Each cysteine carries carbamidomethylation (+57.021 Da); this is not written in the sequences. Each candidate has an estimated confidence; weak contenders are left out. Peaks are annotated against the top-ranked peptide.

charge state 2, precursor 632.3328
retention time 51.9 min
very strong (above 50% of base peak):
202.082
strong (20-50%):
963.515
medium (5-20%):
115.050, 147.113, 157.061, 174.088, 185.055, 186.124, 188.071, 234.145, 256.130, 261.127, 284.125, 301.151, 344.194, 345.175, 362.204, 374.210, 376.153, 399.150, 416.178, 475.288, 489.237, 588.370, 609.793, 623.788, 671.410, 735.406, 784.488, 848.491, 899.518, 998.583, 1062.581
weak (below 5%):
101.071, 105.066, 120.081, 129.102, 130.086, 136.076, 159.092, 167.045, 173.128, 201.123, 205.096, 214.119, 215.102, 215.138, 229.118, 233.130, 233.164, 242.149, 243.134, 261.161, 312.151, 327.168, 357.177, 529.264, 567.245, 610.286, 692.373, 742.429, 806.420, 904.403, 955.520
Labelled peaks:
147.11	y1 +K
234.15	y2 +S
362.20	y3 +Q
475.29	y4 +L
588.37	y5 +I
735.41	y6 +M[Oxidation]
848.49	y7 +I
963.52	y8 +D
1062.58	y9 +V
202.08	b2 +SN
301.15	b3 +V
416.18	b4 +D
529.26	b5 +I
129.10	y1-H2O
130.09	y1-NH3
344.19	y3-H2O
345.18	y3-NH3
671.41	y6-CH4SO
784.49	y7-CH4SO
899.52	y8-CH4SO
998.58	y9-CH4SO
185.06	b2-NH3
284.13	b3-NH3
399.15	b4-NH3
174.09	a2
186.12	internal-NV-CO
201.12	internal-DI-CO
214.12	internal-NV
215.10	internal-VD
229.12	internal-DI
233.13	internal-IM[Oxidation]-CO
242.15	internal-LQ
261.13	internal-IM[Oxidation]
374.21	internal-IM[Oxidation]I
376.15	internal-DIM[Oxidation]
489.24	internal-DIM[Oxidation]I
101.07	immonium Q
Rank 1: SNVDIM[Oxidation]ILQSK (confidence 99%)
Chemical formula: C53H94N14O19S
Calculated mass: 1262.6540 Da
Precursor mass error: -2.4 ppm
Intensity explained: 77%
Bonds covered: 9 of 10
Measured neutral mass: 1262.651 Da
Residues whose order the peaks leave open: S1-N2

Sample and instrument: The sample was taken from Plasmodium falciparum 3D7. Protein cleavage by trypsin. Measured on Orbitrap Fusion Lumos (HCD).